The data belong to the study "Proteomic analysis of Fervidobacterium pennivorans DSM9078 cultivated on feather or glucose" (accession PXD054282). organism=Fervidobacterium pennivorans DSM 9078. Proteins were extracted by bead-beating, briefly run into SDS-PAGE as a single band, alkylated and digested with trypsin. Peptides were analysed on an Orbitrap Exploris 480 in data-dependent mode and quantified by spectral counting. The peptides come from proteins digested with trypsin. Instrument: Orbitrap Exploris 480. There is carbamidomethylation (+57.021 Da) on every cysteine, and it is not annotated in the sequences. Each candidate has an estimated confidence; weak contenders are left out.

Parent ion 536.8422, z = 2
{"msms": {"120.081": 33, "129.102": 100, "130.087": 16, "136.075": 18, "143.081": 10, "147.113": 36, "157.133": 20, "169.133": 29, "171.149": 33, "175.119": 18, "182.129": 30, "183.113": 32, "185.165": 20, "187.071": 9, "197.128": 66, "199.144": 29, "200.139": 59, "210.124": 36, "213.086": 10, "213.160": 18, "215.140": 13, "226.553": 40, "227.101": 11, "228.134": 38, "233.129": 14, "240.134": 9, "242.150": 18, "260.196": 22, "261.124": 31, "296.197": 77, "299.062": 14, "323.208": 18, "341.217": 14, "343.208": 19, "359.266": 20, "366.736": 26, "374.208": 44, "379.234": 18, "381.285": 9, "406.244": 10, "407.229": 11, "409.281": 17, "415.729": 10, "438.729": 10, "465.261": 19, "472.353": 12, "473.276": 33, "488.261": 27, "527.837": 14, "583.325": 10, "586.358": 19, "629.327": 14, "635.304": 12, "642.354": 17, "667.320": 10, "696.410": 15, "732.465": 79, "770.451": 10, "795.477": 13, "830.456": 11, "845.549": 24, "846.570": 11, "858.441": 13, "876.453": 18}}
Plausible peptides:
1. QVIPYIVLK | almost certain, 99%
Elemental formula: C53H89N11O12
Calculated mass: 1071.6692 Da
Mass error: +0.6 ppm
Share of listed intensity explained: 44%
Bonds covered: 6 of 8
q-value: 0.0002
Interpreted peaks: 147.113 (y1), 260.196 (y2), 359.266 (y3), 472.353 (y4), 732.465 (y6), 366.736 (y6(2+)), 845.549 (y7), 228.134 (b2), 341.217 (b3), 129.102 (y1-H2O), 130.087 (y1-NH3), 210.124 (b2-H2O), 323.208 (b3-H2O), 583.325 (b5-H2O), 696.410 (b6-H2O), 795.477 (b7-H2O), 200.139 (a2), 527.837 (parent-H2O(2+)), 374.208 (internal IPY), 473.276 (internal VIPY), 586.358 (internal PYIVL), 136.075 (Y immonium)